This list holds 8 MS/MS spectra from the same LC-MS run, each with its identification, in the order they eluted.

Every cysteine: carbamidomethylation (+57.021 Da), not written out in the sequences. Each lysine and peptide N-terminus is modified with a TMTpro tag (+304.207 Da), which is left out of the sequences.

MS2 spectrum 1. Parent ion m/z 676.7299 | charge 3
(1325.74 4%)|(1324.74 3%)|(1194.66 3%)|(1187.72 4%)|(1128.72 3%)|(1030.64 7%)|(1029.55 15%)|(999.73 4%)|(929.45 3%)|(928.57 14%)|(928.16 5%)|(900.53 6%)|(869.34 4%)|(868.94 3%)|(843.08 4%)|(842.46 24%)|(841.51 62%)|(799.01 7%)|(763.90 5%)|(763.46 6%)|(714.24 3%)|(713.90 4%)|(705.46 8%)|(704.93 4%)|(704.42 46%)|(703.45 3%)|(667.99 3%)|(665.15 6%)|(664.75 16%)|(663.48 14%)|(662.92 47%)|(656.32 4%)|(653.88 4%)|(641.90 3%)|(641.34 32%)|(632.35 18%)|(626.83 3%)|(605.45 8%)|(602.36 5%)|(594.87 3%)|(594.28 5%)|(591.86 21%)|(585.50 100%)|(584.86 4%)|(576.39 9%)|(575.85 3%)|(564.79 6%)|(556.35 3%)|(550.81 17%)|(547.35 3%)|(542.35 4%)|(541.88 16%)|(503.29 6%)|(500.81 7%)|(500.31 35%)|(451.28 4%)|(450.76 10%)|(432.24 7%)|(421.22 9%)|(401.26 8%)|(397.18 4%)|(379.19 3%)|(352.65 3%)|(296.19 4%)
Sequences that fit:
  AASAVPVVTSPAAVASAVR (prob. 0.99)
PTMs: only the fixed ones
Chemical formula: C83[13C]7H155N23[15N]2O27
Intensity explained: 65%
Protein's organism: Streptomyces formicae
Explained peaks: 401.26 [b6 2+]; 421.22 [y9 2+]; 432.24 [y4]; 450.76 [b7 2+]; 500.31 [b8 2+]; 503.29 [y5]; 541.88 [b9-H2O 2+]; 550.81 [b9 2+]; 564.79 [y12 2+]; 585.50 [b10-H2O 2+]; 602.36 [y6]; 605.45 [b4]; 662.92 [y14 2+]; 704.42 [b5]; 704.93 [b13-H2O 2+]; 713.90 [b13 2+]; 763.46 [b14 2+]; 799.01 [b15 2+]; 841.51 [y9]; 900.53 [b7]; 928.57 [y10]; 929.45 [y10 M+1]; 999.73 [b8]; 1029.55 [y11]; 1030.64 [y11 M+1]; 1128.72 [y12]; 1187.72 [b10]; 1324.74 [y14]

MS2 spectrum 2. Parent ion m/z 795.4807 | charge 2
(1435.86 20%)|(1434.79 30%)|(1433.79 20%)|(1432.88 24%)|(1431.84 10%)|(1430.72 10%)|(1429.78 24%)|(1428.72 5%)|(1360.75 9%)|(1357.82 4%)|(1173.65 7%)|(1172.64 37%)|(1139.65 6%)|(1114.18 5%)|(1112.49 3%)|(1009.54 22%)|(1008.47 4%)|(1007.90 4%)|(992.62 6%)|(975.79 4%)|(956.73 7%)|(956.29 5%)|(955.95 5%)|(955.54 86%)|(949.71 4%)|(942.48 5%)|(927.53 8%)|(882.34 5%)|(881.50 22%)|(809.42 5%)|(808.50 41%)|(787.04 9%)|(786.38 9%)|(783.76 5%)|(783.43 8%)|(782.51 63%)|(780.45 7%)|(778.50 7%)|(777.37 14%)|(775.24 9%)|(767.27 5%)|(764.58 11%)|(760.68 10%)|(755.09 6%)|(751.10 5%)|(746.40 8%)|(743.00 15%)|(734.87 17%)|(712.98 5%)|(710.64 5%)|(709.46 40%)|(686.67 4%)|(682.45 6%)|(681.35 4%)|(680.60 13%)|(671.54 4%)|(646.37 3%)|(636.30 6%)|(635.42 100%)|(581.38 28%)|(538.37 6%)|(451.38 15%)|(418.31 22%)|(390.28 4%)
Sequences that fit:
  LYQVFPSK (prob. 0.99)
PTMs: only the fixed ones
Chemical formula: C64[13C]14H122N12[15N]4O18
Intensity explained: 60%
Protein's organism: Streptomyces formicae
Explained peaks: 390.28 [a1]; 418.31 [b1]; 451.38 [y1]; 538.37 [y2]; 581.38 [b2]; 635.42 [y3]; 636.30 [y3 M+1]; 681.35 [a3]; 709.46 [b3]; 710.64 [b3 M+1]; 782.51 [y4]; 783.43 [y4 M+1]; 786.38 [precursor-H2O 2+]; 808.50 [b4]; 809.42 [b4 M+1]; 881.50 [y5]; 882.34 [y5 M+1]; 927.53 [a5]; 955.54 [b5]; 992.62 [y6-NH3]; 1009.54 [y6]; 1139.65 [b7]; 1172.64 [y7]; 1173.65 [y7 M+1]

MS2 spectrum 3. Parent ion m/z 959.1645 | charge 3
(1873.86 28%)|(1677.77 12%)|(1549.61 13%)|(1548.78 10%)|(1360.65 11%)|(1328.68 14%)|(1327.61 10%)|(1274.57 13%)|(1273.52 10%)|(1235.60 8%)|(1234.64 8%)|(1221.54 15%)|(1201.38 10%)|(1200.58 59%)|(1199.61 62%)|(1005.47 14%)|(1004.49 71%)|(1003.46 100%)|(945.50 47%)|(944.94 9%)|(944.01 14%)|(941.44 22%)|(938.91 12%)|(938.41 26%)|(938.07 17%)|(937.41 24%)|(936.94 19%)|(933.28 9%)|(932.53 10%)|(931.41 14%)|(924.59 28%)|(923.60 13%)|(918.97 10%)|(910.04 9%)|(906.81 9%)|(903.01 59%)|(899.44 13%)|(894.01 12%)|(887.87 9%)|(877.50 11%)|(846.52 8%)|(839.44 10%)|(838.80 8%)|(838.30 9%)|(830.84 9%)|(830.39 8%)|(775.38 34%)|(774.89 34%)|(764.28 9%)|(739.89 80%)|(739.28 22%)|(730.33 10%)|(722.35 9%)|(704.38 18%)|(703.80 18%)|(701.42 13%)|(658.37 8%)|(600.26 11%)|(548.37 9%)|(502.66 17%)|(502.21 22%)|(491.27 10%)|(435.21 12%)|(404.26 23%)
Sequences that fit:
  VPTVTFGDLDGAAQPVPPSESAPYR (prob. 0.90)
PTMs: only the fixed ones
Chemical formula: C123[13C]7H200N30[15N]2O41
Intensity explained: 43%
Protein's organism: Streptomyces formicae
Explained peaks: 404.26 [b1]; 435.21 [y3]; 502.21 [y9 2+]; 600.26 [y11 2+]; 701.42 [b4]; 722.35 [y6]; 730.33 [b12-H2O 2+]; 739.89 [b12 2+]; 764.28 [y15 2+]; 775.38 [b13 2+]; 839.44 [b14 2+]; 887.87 [b15 2+]; 937.41 [b16 2+]; 1003.46 [y9]; 1004.49 [y9 M+1]; 1199.61 [y11]; 1221.54 [b22 2+]; 1234.64 [b9]; 1235.60 [b9 M+1]; 1327.61 [y12]; 1548.78 [b13]

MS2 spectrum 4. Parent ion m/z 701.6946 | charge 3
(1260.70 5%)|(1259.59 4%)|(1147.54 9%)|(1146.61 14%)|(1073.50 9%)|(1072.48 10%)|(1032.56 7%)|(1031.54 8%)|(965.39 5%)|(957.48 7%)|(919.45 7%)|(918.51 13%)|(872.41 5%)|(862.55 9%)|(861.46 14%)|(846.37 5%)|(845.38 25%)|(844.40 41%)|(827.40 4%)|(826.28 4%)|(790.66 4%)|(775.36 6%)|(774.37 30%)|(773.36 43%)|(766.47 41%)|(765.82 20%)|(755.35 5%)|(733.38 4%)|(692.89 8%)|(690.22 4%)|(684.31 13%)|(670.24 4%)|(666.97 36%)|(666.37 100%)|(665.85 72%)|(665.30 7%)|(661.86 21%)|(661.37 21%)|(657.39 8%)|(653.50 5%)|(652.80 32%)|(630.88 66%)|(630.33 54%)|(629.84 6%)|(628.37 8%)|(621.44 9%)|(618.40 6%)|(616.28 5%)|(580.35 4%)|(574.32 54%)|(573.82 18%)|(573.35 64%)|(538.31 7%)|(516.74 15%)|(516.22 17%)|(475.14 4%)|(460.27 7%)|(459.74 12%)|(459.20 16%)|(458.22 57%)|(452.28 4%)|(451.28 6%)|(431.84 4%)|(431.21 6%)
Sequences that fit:
  EALDGAGLDIAAEDPWR (prob. 0.99)
PTMs: only the fixed ones
Chemical formula: C86[13C]7H144N22[15N]2O31
Intensity explained: 51%
Protein's organism: Streptomyces formicae
Explained peaks: 458.22 [y3]; 459.20 [y3 M+1]; 459.74 [b7 2+]; 516.22 [b8 2+]; 573.35 [y4]; 573.82 [b9 2+]; 618.40 [b3]; 621.44 [b10-H2O 2+]; 630.33 [b10 2+]; 665.85 [b11 2+]; 684.31 [y5-H2O]; 733.38 [b4]; 755.35 [y6-H2O]; 765.82 [b13 2+]; 773.36 [y6]; 827.40 [y7-NH3]; 844.40 [y7]; 845.38 [y7 M+1]; 861.46 [b6]; 862.55 [b6 M+1]; 918.51 [b7]; 919.45 [b7 M+1]; 957.48 [y8]; 1031.54 [b8]; 1032.56 [b8 M+1]; 1072.48 [y9]; 1146.61 [b9]; 1147.54 [b9 M+1]; 1259.59 [b10]

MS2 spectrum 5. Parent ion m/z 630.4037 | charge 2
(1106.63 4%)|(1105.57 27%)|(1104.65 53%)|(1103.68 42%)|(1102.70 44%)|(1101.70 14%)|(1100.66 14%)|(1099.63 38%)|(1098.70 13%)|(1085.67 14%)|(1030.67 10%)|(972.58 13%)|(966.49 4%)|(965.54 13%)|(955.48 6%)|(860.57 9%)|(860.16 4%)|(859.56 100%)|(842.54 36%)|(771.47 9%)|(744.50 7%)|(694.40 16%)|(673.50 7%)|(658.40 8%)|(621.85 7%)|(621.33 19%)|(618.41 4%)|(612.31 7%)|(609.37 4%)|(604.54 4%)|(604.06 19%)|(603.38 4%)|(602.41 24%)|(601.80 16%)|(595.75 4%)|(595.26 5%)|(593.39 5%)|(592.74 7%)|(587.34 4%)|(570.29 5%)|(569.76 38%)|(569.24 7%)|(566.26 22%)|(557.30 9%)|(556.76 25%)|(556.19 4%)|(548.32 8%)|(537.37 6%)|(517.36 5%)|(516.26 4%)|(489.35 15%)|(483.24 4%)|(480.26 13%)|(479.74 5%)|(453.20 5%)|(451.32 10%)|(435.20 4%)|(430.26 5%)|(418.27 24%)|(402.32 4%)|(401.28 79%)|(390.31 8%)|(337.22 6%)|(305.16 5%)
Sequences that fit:
  LALAADLLR (prob. 0.99)
PTMs: only the fixed ones
Chemical formula: C51[13C]7H103N13[15N]2O15
Intensity explained: 40%
Protein's organism: Streptomyces formicae
Explained peaks: 390.31 [a1]; 401.28 [y3]; 402.32 [y3 M+1]; 418.27 [b1]; 489.35 [b2]; 516.26 [y4]; 569.24 [y5-H2O]; 587.34 [y5]; 602.41 [b3]; 603.38 [b3 M+1]; 621.33 [precursor-H2O 2+]; 658.40 [y6]; 673.50 [b4]; 744.50 [b5]; 771.47 [y7]; 842.54 [y8]; 859.56 [b6]; 972.58 [b7]; 1085.67 [b8]

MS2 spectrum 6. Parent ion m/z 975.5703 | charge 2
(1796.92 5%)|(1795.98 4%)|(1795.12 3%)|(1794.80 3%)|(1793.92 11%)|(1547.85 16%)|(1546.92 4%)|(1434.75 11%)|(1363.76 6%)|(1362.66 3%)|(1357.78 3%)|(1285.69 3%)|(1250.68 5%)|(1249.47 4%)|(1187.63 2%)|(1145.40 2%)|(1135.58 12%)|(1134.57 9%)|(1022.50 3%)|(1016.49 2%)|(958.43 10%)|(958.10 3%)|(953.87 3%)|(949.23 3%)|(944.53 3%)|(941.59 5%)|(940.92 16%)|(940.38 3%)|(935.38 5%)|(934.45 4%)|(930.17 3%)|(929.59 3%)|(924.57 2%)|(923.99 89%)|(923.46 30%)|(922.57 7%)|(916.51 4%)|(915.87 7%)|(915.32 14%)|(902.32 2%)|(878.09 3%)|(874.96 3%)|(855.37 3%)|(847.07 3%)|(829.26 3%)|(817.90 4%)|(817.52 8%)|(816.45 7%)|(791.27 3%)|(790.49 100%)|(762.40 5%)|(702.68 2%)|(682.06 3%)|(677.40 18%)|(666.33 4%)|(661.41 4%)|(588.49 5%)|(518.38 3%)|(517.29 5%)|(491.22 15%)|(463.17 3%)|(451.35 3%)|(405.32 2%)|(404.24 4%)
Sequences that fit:
  VIALDLSGLVAGAQYR (prob. 0.90)
PTMs: only the fixed ones
Chemical formula: C82[13C]7H149N21[15N]2O25
Intensity explained: 10%
Protein's organism: Streptomyces formicae
Explained peaks: 404.24 [b1]; 517.29 [b2]; 588.49 [b3]; 682.06 [y13 2+]; 816.45 [b5]; 929.59 [b6]; 934.45 [y9]; 1016.49 [b7]; 1134.57 [y11]; 1249.47 [y12]; 1285.69 [b10]; 1362.66 [y13]; 1546.92 [y15]

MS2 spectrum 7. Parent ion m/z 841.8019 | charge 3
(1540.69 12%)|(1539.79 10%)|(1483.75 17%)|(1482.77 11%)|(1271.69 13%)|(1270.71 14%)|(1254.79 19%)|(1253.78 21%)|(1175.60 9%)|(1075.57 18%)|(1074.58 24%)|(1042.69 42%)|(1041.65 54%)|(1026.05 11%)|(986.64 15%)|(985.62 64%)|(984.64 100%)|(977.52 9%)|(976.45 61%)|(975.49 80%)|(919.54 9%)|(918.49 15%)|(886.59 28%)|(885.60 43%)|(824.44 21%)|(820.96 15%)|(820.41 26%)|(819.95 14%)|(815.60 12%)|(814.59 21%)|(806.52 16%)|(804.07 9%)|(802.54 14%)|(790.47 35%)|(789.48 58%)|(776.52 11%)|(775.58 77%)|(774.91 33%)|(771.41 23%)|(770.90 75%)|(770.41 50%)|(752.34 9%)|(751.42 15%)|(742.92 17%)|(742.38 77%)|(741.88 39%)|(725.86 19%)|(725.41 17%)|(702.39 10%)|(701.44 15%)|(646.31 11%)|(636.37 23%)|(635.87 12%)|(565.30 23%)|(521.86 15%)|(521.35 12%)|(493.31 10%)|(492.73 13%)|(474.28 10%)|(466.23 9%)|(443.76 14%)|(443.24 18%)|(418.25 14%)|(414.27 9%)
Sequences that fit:
  LPWLAVGPDPVVGEPAFDLAR (prob. 0.99)
PTMs: only the fixed ones
Chemical formula: C113[13C]7H184N26[15N]2O31
Intensity explained: 60%
Protein's organism: Streptomyces formicae
Explained peaks: 418.25 [b1]; 474.28 [y4]; 635.87 [y12 2+]; 701.44 [b3]; 725.41 [b11 2+]; 741.88 [y14 2+]; 770.41 [y15 2+]; 774.91 [b12 2+]; 789.48 [y7]; 790.47 [y7 M+1]; 814.59 [b4]; 815.60 [b4 M+1]; 820.41 [y16 2+]; 885.60 [b5]; 886.59 [b5 M+1]; 918.49 [y8]; 919.54 [y8 M+1]; 975.49 [y9]; 976.45 [y9 M+1]; 984.64 [b6]; 985.62 [b6 M+1]; 1041.65 [b7]; 1042.69 [b7 M+1]; 1074.58 [y10]; 1075.57 [y10 M+1]; 1253.78 [b9]; 1254.79 [b9 M+1]; 1270.71 [y12]; 1271.69 [y12 M+1]; 1482.77 [y14]; 1539.79 [y15]

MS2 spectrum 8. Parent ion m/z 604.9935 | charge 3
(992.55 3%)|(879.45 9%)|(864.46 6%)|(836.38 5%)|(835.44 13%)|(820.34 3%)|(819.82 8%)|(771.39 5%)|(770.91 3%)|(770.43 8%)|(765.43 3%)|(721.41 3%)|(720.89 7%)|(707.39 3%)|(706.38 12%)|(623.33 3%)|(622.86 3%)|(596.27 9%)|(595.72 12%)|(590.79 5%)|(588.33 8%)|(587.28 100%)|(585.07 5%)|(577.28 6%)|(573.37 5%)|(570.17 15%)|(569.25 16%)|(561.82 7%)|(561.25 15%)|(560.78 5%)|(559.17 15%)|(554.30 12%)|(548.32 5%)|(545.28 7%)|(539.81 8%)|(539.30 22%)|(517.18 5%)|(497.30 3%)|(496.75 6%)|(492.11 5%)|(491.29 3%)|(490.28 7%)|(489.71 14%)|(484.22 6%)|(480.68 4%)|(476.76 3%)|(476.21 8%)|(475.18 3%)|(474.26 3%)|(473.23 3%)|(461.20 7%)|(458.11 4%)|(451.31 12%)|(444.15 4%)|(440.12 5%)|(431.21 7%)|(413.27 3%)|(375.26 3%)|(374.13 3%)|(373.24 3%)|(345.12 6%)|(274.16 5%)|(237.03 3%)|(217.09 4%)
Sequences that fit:
  VTTDTGVEFDAVVR (prob. 0.90)
PTMs: only the fixed ones
Chemical formula: C73[13C]7H130N18[15N]2O27
Intensity explained: 23%
Explained peaks: 274.16 [y2]; 373.24 [y3]; 444.15 [y4]; 489.71 [b7 2+]; 554.30 [b8 2+]; 559.17 [y5]; 595.72 [y11-H2O 2+ or y11-NH3 2+]; 706.38 [y6]; 707.39 [y6 M+1]; 721.41 [b4]; 819.82 [b13 2+]; 835.44 [y7]; 836.38 [y7 M+1]; 879.45 [b6]

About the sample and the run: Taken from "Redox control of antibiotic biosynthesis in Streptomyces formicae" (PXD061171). Material from Streptomyces formicae was analysed. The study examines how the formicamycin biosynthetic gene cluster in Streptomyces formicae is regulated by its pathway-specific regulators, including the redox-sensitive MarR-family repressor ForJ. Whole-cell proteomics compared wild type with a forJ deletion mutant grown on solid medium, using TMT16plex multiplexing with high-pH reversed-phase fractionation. Sample details: material: whole-cell biomass; medium: SFM agar; time: 5 days growth. The peptides result from digestion with trypsin. Instrument: Orbitrap Eclipse; fragmentation: CID. Expect fragment mass errors of up to 0.5 m/z.